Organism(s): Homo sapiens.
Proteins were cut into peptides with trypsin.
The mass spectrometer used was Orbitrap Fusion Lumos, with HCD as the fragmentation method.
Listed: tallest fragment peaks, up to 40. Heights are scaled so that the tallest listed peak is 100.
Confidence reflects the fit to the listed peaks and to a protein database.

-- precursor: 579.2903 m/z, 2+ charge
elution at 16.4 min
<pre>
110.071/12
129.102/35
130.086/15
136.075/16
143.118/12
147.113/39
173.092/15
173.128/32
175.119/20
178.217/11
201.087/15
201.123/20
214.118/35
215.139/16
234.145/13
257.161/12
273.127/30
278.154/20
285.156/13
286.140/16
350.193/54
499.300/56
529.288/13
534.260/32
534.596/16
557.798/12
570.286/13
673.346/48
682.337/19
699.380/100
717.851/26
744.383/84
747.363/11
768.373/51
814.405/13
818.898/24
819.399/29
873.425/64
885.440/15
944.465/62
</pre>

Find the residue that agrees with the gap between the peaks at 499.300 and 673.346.
The difference is 174.046, which corresponds to cysteine (C) with propionamide, residue mass 174.046.

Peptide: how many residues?
Peptide length = 11 residues.

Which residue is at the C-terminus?
Arginine (R).

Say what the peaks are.
  175.119 y1 +R
  499.300 y4 +PNI
  673.346 y5 +C[+71.0371]
  744.383 y6 +A
  873.425 y7 +E
  944.465 y8 +A
  214.118 b3 +GGV
  285.156 b4 +A
  257.161 a4
  570.286 precursor-H2O 2+

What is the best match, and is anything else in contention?
GGVAEAC[+71.0371]PNIR
Assignment confidence: 90%
Alternative assignments: n/a

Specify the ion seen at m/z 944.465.
mz=944.465; ion=y8; description=the last 8 residues (AEACPNIR), charge 1+